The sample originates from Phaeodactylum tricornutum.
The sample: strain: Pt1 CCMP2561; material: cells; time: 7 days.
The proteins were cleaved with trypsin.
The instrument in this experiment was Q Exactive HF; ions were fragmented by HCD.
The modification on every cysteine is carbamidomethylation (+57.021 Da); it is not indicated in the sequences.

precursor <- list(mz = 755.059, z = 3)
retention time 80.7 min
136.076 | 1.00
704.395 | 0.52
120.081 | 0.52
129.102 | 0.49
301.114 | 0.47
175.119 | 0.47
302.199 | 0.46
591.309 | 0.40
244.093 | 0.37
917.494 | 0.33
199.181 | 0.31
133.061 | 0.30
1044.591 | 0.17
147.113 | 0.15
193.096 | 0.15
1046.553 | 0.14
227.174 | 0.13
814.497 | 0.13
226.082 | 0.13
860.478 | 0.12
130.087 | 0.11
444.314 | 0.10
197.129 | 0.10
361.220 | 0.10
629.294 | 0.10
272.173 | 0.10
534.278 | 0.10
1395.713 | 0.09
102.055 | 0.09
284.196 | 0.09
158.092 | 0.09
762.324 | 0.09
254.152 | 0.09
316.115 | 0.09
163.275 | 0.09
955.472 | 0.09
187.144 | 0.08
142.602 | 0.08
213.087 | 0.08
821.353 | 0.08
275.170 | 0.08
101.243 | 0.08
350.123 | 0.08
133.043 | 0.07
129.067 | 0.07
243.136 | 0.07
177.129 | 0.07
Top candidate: LIGAPPGYVGYEEGGVLTESVR - very likely
PTMs: none
Molecular formula: C102H159N25O33
Backbone bonds with an ion: 9 of 21
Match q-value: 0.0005
Taxon: Phaeodactylum tricornutum
Marked peaks: 136.076 (immonium Y) | 704.395 (y6) | 175.119 (y1) | 591.309 (y5) | 244.093 (int. EGG) | 917.494 (y9) | 199.181 (a2) | 1046.553 (y10) | 227.174 (b2) | 226.082 (int. EGG-H2O) | 860.478 (y8) | 361.220 (y3) | 102.055 (immonium E) | 284.196 (b3) | 158.092 (y1-NH3) | 316.115 (int. EEG) | 129.067 (int. GA)